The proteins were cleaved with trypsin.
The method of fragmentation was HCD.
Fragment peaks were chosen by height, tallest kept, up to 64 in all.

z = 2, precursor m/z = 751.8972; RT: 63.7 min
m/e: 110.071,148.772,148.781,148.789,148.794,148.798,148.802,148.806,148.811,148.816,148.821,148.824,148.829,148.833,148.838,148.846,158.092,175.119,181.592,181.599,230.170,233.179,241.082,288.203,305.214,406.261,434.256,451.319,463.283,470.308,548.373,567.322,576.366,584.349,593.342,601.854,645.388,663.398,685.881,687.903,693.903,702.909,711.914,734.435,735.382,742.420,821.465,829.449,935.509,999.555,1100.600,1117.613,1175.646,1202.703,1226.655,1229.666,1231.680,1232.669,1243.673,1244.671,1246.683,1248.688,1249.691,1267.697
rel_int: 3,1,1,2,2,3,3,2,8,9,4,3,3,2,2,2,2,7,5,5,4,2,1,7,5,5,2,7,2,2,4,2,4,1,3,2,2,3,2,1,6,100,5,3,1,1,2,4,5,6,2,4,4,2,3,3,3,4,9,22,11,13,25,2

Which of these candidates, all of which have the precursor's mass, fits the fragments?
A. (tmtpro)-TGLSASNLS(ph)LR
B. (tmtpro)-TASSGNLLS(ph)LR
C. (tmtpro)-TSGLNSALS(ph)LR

Candidate A, (tmtpro)-TGLSASNLS(ph)LR. Matched b and y ion counts: 9 for A, 4 for B and 5 for C.

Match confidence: 99%
Assignments: y1 = 175.119; y2 = 288.203; b1 = 406.261; b2 = 463.283; b3 = 576.366; b4 = 663.398; b5 = 734.435; b6 = 821.465; b7 = 935.509; y1-NH3 = 158.092; y4-H3PO4 = 470.308; y5-H3PO4 = 584.349; y7-H3PO4 = 742.420; y8-H3PO4 = 829.449; y10-H3PO4 = 999.555; b4-H2O = 645.388; b9-H3PO4 = 1117.613; a3 = 548.373; precursor-H3PO4²⁺ = 702.909; cleaved tag = 305.214